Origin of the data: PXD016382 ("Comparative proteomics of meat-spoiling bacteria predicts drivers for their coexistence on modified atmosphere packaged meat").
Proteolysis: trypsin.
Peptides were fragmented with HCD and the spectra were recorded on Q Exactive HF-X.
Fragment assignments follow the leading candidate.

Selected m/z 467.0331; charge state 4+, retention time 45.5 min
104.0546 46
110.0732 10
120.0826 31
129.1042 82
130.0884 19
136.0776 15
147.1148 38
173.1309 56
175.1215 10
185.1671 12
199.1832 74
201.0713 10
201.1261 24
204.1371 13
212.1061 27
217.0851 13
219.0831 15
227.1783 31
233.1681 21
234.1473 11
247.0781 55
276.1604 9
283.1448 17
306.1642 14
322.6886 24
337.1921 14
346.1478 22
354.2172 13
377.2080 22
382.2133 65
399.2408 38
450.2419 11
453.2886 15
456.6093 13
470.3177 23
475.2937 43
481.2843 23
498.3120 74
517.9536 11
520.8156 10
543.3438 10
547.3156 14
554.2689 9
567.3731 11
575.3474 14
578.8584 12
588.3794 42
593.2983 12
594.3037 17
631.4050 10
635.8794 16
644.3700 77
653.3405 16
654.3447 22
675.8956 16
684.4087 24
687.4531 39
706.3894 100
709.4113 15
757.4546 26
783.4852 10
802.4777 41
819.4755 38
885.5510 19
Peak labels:
- y1-H2O, 129.1042
- y1-NH3, 130.0884
- y1, 147.1148
- y2, 276.1604
- int PNA, 283.1448
- y6^2, 322.6886
- y3, 377.2080
- b4-NH3, 382.2133
- b4, 399.2408
- y13^3, 456.6093
- a5, 470.3177
- b5-NH3, 481.2843
- b5, 498.3120
- y10^2, 543.3438
- y5, 547.3156
- y11^2, 578.8584
- y12^2, 635.8794
- y6, 644.3700
- y13-NH3^2, 675.8956
- y13^2, 684.4087
- b7, 709.4113
- y7, 757.4546
- y8, 885.5510
Possible identities:
1. KGVNVPNASIKLPGITEK | very high, 99%
Modifications: none | Formula: C83H145N23O25 | Calculated monoisotopic mass: 1864.0782 Da | Precursor mass error: +13.4 ppm | Bonds covered: 12 of 17 | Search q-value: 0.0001 | Protein: Pyruvate kinase (pyk, A0A1D2LXA8) | Taxon: Brochothrix thermosphacta